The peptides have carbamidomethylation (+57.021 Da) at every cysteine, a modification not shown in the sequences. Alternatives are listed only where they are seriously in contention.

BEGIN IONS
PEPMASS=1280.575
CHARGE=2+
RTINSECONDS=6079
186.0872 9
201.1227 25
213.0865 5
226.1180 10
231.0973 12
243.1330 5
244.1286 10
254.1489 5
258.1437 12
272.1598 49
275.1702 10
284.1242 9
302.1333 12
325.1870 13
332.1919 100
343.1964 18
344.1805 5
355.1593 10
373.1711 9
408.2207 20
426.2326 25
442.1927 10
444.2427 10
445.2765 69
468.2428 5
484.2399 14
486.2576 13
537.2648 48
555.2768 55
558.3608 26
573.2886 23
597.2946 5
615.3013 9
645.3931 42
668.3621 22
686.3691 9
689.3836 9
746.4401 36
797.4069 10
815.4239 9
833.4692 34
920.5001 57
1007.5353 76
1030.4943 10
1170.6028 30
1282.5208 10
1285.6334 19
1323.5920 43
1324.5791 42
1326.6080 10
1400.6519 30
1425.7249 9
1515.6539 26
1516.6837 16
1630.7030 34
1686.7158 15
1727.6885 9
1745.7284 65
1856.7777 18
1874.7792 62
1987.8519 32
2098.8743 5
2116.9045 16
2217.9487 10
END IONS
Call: SIAATELEDDDDDYSSSTSLLGQK
Confidence in the match: 0.99
Modified residues: none
Theoretical neutral mass: 2559.1348 Da
Share of listed intensity explained: 78%
Bond coverage: 20 of 23
Protein match: Splicing factor 3B subunit 1 (SF3B1, O75533)
Location: 57-80
Taxon: Homo sapiens
Neutral mass: 2559.135 Da
Fragment ions: 186.09 = internal-GQ, 201.12 = b2, 213.09 = internal-TE-H2O, 226.12 = internal-AAT-H2O, 231.10 = internal-TE, 243.13 = internal-EL, 244.13 = internal-AAT, 254.15 = b3-H2O, 258.14 = y2-NH3, 272.16 = b3, 275.17 = y2, 284.12 = internal-ATE-H2O, 302.13 = internal-ATE, 325.19 = b4-H2O, 332.19 = y3, 343.20 = b4, 344.18 = internal-TEL, 373.17 = internal-AATE, 426.23 = b5-H2O, 444.24 = b5, 445.28 = y4, 555.28 = b6-H2O, 558.36 = y5, 573.29 = b6, 645.39 = y6, 668.36 = b7-H2O, 686.37 = b7, 746.44 = y7, 797.41 = b8-H2O, 815.42 = b8, 833.47 = y8, 920.50 = y9, 1007.54 = y10, 1170.60 = y11, 1285.63 = y12, 1400.65 = y13, 1630.70 = y15, 1727.69 = b16, 1745.73 = y16, 1856.78 = y17-H2O, 1874.78 = y17, 1987.85 = y18, 2098.87 = y19-H2O, 2116.90 = y19, 2217.95 = y20

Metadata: This sample is of Homo sapiens origin. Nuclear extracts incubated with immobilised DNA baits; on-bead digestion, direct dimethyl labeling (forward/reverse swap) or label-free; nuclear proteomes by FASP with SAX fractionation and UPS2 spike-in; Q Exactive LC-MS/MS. Experimental condition: strain: K562; treatment: none (nuclear proteome); extract: nuclear extract, FASP digest; method: label-free, SAX fractionation; fraction: SAX pH 3. Which fragmentation method? HCD.